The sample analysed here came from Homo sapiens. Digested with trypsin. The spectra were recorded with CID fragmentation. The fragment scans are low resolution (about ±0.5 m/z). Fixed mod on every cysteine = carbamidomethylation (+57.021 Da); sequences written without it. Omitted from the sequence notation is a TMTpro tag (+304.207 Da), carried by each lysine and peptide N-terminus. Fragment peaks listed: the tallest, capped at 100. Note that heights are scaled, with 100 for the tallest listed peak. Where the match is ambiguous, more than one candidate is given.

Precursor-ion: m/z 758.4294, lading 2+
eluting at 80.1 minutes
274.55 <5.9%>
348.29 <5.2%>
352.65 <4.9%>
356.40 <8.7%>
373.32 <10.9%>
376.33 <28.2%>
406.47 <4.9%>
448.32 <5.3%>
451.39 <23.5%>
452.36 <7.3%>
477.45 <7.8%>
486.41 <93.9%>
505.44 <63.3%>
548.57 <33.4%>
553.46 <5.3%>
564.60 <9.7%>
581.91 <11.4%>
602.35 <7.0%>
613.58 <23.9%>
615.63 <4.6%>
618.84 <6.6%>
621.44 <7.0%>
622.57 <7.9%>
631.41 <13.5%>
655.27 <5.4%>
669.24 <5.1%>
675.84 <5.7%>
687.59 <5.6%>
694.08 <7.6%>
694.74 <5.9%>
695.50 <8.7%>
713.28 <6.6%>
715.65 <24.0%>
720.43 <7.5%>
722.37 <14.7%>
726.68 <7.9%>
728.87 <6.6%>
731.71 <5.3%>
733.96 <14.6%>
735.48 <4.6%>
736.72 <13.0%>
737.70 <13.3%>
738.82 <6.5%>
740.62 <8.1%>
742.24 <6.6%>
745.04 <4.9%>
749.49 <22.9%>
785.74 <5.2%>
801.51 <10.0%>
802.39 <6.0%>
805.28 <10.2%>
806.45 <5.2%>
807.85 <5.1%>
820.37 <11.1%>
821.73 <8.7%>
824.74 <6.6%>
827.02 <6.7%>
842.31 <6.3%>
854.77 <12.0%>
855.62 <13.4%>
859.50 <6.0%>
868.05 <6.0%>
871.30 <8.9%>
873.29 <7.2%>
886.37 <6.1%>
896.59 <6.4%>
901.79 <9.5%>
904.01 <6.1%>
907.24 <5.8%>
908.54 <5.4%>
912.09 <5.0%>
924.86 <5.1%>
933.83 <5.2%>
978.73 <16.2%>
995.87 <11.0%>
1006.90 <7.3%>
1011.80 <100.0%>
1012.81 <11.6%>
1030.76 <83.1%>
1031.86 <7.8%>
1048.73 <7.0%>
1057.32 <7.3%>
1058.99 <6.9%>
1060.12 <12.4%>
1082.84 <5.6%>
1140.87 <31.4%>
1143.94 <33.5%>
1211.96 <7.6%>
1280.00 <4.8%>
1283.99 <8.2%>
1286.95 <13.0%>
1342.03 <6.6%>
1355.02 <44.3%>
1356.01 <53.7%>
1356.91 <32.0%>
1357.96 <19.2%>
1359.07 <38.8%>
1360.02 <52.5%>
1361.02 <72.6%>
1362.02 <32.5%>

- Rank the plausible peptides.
  1. AEPIWELPTR	99%

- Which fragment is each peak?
  356.40 y(3)-NH3 | 373.32 y(3) | 376.33 b(1) | 477.45 a(2) | 486.41 y(4) | 505.44 b(2) | 615.63 y(5) | 687.59 a(4) | 715.65 b(4) | 749.49 parent-H2O++ | 801.51 y(6) | 802.39 y(6) 13C | 901.79 b(5) | 1011.80 y(8) | 1030.76 b(6) | 1031.86 b(6) 13C | 1140.87 y(9) | 1143.94 b(7) | 1342.03 b(9)

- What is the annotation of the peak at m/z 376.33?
  The ion b(1) gives the peak at m/z 376.33; it corresponds to the first residue (A), charge 1+.

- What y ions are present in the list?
  y3, y4, y5, y6, y8 and y9.